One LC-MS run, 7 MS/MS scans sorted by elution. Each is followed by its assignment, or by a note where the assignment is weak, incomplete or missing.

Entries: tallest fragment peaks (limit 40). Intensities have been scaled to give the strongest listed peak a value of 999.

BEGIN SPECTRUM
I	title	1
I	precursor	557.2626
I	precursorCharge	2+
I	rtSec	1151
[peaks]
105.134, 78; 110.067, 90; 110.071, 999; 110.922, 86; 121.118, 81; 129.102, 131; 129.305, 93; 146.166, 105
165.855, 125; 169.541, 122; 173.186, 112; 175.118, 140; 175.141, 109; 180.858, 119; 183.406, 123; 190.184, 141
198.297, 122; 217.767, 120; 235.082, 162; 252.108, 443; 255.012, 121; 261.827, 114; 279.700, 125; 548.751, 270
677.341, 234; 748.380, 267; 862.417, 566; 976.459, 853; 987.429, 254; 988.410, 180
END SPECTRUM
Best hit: HNNAC[+71.0371]GLASR
Assignment confidence: fair
Competing matches: none close
Assigned peaks: 110.071 imm. H; 175.118 y1; 235.082 b2-NH3; 252.108 b2; 548.751 precursor-NH3++; 677.341 y6; 748.380 y7; 862.417 y8; 976.459 y9

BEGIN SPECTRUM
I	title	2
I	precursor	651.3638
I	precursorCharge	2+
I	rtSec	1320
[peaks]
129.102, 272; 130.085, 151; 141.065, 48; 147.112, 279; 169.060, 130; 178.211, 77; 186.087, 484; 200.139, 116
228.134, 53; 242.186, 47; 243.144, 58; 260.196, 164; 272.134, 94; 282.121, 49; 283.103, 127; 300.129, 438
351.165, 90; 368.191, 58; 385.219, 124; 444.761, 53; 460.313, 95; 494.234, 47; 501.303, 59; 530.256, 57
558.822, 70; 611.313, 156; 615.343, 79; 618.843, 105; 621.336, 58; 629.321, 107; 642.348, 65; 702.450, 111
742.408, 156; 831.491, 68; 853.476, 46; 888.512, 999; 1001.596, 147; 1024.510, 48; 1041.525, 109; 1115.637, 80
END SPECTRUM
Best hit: ANNIGENKTVIK picked at isotope +1
Assignment confidence: firm
Competing matches: none close
Protein: Permease YjgP/YjgQ family protein (Fjoh_2110, A5FI33)
Residues the ladder does not order: N7-K8, T9-V10
Assigned peaks: 129.102 y1-H2O; 130.085 y1-NH3; 147.112 y1; 169.060 b2-NH3; 186.087 b2; 200.139 internal NI-CO; 228.134 internal NI; 242.186 y2-H2O; 243.144 internal NK; 260.196 y2; 272.134 a3; 282.121 b3-H2O; 283.103 b3-NH3; 300.129 b3; 444.761 y8++; 460.313 y4; 501.303 y9++; 615.343 y11++; 642.348 precursor-NH3++; 702.450 y6; 831.491 y7; 888.512 y8; 1001.596 y9; 1024.510 b10-NH3; 1041.525 b10; 1115.637 y10

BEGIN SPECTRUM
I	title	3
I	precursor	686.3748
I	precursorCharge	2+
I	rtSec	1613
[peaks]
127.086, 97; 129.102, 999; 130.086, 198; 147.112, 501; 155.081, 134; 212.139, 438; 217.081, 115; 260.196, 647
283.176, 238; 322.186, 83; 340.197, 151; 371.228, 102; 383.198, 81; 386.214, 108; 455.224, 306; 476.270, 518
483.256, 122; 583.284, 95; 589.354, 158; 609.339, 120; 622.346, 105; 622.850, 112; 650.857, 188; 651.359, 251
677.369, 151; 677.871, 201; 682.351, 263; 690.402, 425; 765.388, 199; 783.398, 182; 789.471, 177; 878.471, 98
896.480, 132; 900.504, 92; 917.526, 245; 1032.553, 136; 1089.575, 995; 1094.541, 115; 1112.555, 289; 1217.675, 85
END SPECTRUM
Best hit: [+26.0157]-AGKGDQVTISEIK
Assignment confidence: fair
Competing matches: none close
Assigned peaks: 127.086 a2; 129.102 y1-H2O; 130.086 y1-NH3; 147.112 y1; 155.081 b2; 217.081 internal SE; 260.196 y2; 283.176 b3; 322.186 b4-H2O; 340.197 b4; 371.228 y3-H2O; 383.198 b8-H2O++; 455.224 b5; 476.270 y4; 483.256 b10-H2O++; 583.284 b6; 589.354 y5; 609.339 y11++; 677.369 precursor-H2O++; 677.871 precursor-H2O++ 13C; 682.351 b7; 690.402 y6; 765.388 b8-H2O; 783.398 b8; 789.471 y7; 878.471 b9-H2O; 896.480 b9; 900.504 y8-NH3; 917.526 y8; 1032.553 y9; 1089.575 y10; 1094.541 b11-H2O; 1112.555 b11; 1217.675 y11

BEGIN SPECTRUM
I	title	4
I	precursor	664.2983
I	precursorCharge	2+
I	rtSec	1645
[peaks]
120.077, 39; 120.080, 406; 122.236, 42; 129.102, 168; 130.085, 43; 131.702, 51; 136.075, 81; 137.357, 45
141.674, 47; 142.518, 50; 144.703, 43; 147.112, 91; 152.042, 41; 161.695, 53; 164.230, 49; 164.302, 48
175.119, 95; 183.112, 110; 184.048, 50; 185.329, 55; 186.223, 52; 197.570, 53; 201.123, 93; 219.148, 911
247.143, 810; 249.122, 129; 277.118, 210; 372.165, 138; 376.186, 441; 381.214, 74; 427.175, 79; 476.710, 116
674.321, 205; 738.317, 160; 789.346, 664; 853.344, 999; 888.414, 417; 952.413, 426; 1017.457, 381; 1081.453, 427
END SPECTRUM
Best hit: VFEVN[+0.9840]GNM[+15.9949]SSAR
Assignment confidence: fair
Competing matches: none close
Assigned peaks: 120.080 imm. F; 175.119 y1; 219.148 a2; 247.143 b2; 249.122 internal FE-CO; 277.118 internal FE; 376.186 b3; 427.175 y8++; 476.710 y9++; 674.321 y7-CH4SO; 738.317 y7; 789.346 y8-CH4SO; 853.344 y8; 888.414 y9-CH4SO; 952.413 y9; 1017.457 y10-CH4SO; 1081.453 y10

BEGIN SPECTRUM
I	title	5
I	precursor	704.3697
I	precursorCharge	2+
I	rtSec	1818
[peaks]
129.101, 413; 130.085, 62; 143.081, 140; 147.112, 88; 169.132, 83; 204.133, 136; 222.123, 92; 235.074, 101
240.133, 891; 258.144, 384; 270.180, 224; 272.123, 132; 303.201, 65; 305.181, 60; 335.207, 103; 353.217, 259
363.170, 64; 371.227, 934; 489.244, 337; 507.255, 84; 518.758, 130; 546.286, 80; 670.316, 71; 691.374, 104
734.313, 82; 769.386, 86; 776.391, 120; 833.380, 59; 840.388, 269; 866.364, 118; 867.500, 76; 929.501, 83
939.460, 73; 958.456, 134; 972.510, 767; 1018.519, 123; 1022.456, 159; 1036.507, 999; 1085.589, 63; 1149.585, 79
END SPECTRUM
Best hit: EKIPVFM[+15.9949]NEVGK picked at isotope +1
Assignment confidence: firm
Competing matches: none close
Protein: Acriflavin resistance protein (Fjoh_2940, A5FFQ9)
Residues the ladder does not order: E1-K2, F6-M7, N8-E9
Assigned peaks: 129.101 y1-H2O; 130.085 y1-NH3; 147.112 y1; 204.133 y2; 240.133 b2-H2O; 258.144 b2; 303.201 y3; 353.217 b3-H2O; 371.227 b3; 518.758 y9++; 546.286 y5; 734.313 internal PVFM[+15.9949]NE; 776.391 y7-CH4SO; 840.388 y7; 939.460 y8; 972.510 y9-CH4SO; 1036.507 y9; 1085.589 y10-CH4SO; 1149.585 y10

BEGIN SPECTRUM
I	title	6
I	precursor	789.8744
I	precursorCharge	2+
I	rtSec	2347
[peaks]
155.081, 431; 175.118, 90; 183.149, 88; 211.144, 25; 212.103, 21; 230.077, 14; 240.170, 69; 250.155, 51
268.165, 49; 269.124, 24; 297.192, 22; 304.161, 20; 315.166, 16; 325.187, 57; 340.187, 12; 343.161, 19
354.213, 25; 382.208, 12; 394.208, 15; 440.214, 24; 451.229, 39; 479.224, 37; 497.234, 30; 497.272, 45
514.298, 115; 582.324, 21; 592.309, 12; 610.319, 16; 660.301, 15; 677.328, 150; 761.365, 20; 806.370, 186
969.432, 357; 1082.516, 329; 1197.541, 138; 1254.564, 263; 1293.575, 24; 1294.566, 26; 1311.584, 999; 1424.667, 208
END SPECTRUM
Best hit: GPIGGDLYEM[+31.9898]PLER
Assignment confidence: good
Competing matches: none close
Protein: ATP synthase subunit alpha (atpA, A5FL34)
Residues the ladder does not order: P11-L12
Assigned peaks: 155.081 b2; 175.118 y1; 183.149 internal PI-CO; 211.144 internal PI; 230.077 internal GGD; 240.170 a3; 250.155 b3-H2O; 268.165 b3; 297.192 a4; 304.161 y2; 325.187 b4; 340.187 internal PLE; 343.161 internal IGGD; 354.213 a5; 382.208 b5; 440.214 internal PIGGD; 479.224 b6-H2O; 497.234 b6; 497.272 y4-NH3; 514.298 y4; 582.324 a7; 592.309 b7-H2O; 610.319 b7; 660.301 y5-NH3; 677.328 y5; 761.365 y13++; 806.370 y6; 969.432 y7; 1082.516 y8; 1197.541 y9; 1254.564 y10; 1293.575 y11-H2O; 1294.566 y11-NH3; 1311.584 y11; 1424.667 y12

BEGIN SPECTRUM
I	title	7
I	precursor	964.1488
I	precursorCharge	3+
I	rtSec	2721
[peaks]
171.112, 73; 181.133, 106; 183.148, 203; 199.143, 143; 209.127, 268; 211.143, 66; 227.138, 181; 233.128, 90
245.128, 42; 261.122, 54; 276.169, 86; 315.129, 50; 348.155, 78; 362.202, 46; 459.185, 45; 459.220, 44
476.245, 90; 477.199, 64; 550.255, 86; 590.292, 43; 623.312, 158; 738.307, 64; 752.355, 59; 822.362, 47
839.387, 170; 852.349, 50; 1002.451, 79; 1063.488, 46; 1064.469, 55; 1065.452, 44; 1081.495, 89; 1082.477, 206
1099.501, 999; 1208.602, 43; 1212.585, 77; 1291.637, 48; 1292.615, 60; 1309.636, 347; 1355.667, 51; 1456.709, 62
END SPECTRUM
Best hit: [+42.0106]-LAFKGFTANKNEAFPIPYSEFNNTK
Assignment confidence: tentative
Competing matches: none close
Assigned peaks: 183.148 internal PI-CO; 199.143 a2; 209.127 b2-H2O; 211.143 internal PI; 227.138 b2; 233.128 internal PY-CO; 245.128 internal FP; 261.122 internal PY; 276.169 internal FK; 315.129 internal NEA; 348.155 internal EAF; 362.202 y3; 459.220 y4-NH3; 476.245 y4; 477.199 internal PYSE; 550.255 y9++; 623.312 y5; 738.307 internal PYSEFN; 752.355 y6; 822.362 y7-NH3; 839.387 y7; 1002.451 y8; 1081.495 y9-H2O; 1082.477 y9-NH3; 1099.501 y9; 1212.585 y10; 1291.637 y11-H2O; 1292.615 y11-NH3; 1309.636 y11; 1456.709 y12

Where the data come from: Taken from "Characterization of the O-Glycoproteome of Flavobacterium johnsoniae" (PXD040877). The sample was sourced from Flavobacterium johnsoniae UW101. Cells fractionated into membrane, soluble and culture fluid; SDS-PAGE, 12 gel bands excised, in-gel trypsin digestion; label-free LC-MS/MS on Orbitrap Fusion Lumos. The sample: strain: UW101; extract: SDS-PAGE gel bands, trypsin digest. Protease: trypsin. The instrument in this experiment was Orbitrap Fusion Lumos.